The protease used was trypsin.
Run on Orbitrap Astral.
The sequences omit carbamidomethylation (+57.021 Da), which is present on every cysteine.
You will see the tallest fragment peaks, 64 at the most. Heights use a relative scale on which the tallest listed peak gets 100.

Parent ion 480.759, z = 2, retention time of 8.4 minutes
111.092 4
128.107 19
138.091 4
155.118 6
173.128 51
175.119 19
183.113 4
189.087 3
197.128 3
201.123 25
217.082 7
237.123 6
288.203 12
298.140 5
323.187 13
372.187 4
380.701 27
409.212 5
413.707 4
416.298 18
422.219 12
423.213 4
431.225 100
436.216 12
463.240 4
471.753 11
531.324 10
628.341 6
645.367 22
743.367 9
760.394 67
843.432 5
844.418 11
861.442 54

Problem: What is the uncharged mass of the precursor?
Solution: Taking the proton mass 1.00728 off the m/z and then multiplying by 2 gives 959.503 Da.

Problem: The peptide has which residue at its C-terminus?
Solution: R, that is, arginine.

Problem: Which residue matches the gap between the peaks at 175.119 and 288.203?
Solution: The gap comes to 113.084. The residue that fits is leucine or isoleucine (L/I), residue mass 113.084.

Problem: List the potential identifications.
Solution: VTDNDKLR (prob. 99%)

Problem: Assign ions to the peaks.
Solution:
y7^2	431.225
y6	760.394
y7	861.442
a2	173.128
y6^2	380.701
b2	201.123
y5	645.367
y1	175.119
y3	416.298
y5^2	323.187
y7-18^2	422.219
y2	288.203
y7-17	844.418
parent-18^2	471.753
y4	531.324
y6-17	743.367
internal TD	217.082
y5-17	628.341
b3-18	298.140
y7-18	843.432
y6-17^2	372.187
b2-18	183.113
internal TD-28	189.087

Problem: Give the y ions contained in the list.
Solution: y1, y2, y3, y4, y5, y6 and y7.

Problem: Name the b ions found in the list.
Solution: b2.

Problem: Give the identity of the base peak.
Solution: You are looking at y7^2 at m/z 431.225, which corresponds to the last 7 residues (TDNDKLR), charge 2+.